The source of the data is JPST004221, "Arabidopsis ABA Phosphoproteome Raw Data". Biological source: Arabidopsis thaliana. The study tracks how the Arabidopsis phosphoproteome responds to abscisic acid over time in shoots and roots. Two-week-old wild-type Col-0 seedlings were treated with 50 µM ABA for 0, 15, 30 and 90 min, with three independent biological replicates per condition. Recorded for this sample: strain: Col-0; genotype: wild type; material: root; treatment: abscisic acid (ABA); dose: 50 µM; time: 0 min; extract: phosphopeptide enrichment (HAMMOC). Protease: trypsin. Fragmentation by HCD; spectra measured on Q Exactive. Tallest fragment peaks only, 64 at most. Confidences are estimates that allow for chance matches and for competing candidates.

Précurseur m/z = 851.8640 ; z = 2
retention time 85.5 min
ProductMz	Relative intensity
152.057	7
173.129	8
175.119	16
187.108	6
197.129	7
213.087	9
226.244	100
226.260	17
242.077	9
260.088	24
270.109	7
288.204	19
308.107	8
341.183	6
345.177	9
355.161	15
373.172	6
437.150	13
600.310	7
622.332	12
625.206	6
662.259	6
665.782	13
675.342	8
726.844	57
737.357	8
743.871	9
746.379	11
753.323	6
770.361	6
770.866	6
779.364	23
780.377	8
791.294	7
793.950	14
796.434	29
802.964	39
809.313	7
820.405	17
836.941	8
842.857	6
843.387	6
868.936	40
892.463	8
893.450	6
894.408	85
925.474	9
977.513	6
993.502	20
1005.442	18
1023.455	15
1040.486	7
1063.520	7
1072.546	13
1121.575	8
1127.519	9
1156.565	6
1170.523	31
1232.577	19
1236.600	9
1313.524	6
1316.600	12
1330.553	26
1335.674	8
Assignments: 175.119: y1 +R | 288.204: y2 +I | 894.408: y7 | 1023.455: y8 +E | 1170.523: y9 +F | 1330.553: y10 +C[Carbamidomethyl] | 665.782: y10(2+) | 260.088: b3 +DGS | 373.172: b4 +I | 809.313: b7 +C[Carbamidomethyl]FE | 1005.442: b9 +PV | 600.310: y5-H3PO4 | 796.434: y7-H3PO4 | 925.474: y8-H3PO4 | 1072.546: y9-H3PO4 | 1232.577: y10-H3PO4 | 1313.524: y10-NH3 | 242.077: b3-H2O | 355.161: b4-H2O | 662.259: b6-H2O | 345.177: a4 | 842.857: precursor-H2O(2+) | 437.150: C[Carbamidomethyl]FE internal
Top candidate: DGSIC[Carbamidomethyl]FEPVNT[Phospho]DIR - high, 99%
Modified residues: carbamidomethylation on C5 and phosphorylation on T11
Bonds covered: 8 of 13
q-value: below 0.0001
Measured neutral mass: 1701.713 Da